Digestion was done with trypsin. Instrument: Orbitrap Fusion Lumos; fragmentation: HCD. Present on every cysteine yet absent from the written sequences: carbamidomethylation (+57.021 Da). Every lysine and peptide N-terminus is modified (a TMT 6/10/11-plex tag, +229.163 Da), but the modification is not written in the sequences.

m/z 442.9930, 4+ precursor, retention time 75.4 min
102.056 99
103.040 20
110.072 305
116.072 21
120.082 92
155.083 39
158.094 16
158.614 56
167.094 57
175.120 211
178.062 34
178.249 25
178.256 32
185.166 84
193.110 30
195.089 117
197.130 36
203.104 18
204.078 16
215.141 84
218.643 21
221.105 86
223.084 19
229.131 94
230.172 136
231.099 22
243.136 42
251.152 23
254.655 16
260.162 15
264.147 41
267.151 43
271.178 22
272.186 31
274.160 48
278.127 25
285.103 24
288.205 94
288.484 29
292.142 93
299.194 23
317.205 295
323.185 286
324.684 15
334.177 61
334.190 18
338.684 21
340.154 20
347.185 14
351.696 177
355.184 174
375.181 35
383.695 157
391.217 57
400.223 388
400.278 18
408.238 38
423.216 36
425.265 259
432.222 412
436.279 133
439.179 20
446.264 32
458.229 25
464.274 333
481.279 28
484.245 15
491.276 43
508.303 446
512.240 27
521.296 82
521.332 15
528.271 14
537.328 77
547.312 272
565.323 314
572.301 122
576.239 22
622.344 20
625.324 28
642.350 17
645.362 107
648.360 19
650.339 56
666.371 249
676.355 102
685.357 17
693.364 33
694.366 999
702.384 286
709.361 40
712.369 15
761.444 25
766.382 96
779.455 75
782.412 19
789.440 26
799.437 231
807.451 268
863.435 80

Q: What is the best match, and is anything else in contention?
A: SFTELVPGHM(+15.99)HLR
Match confidence: very strong

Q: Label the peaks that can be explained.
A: 694.366 is b4 | 508.303 is y4-CH4SO | 432.222 is y7^2+ | 400.223 is y7-CH4SO^2+ | 464.274 is b2 | 565.323 is b3 | 110.072 is Imm-H | 317.205 is b1 | 323.185 is y5-CH4SO^2+ | 702.384 is y6-CH4SO | 547.312 is b3-H2O | 807.451 is b5 | 425.265 is y3 | 666.371 is a4 | 799.437 is y7-CH4SO | 175.120 is y1 | 351.696 is y6-CH4SO^2+ | 355.184 is y5^2+ | 383.695 is y6^2+ | 230.172 is tag ion | 436.279 is a2 | 572.301 is y4 | 195.089 is internal GH | 645.362 is y5-CH4SO | 676.355 is b4-H2O | 102.056 is Imm-E | 766.382 is y6 | 288.205 is y2 | 292.142 is internal PGH | 120.082 is Imm-F | 215.141 is internal EL-CO | 863.435 is y7 | 537.328 is a3 | 779.455 is a5 | 167.094 is internal GH-CO | 243.136 is internal EL | 709.361 is y5 | 155.083 is internal PG | 408.238 is y3-NH3 | 197.130 is internal VP | 375.181 is y6-NH3^2+ | 446.264 is b2-H2O | 288.484 is y7^3+ | 789.440 is b5-H2O | 285.103 is internal HM(+15.99) | 251.152 is internal HL | 271.178 is y2-NH3 | 576.239 is internal PGHM(+15.99)H | 231.099 is internal TE | 439.179 is internal PGHM(+15.99) | 203.104 is internal TE-CO | 158.094 is y1-NH3

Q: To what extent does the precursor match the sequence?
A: The computed m/z is 442.9896; the error is therefore +7.7 ppm.

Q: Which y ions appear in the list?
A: y1, y2, y3, y4, y5, y6 and y7.

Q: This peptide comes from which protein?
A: Dihydroxy-acid dehydratase (ilvD, B8FU95), residues 39 to 51.

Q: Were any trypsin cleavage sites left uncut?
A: None were missed.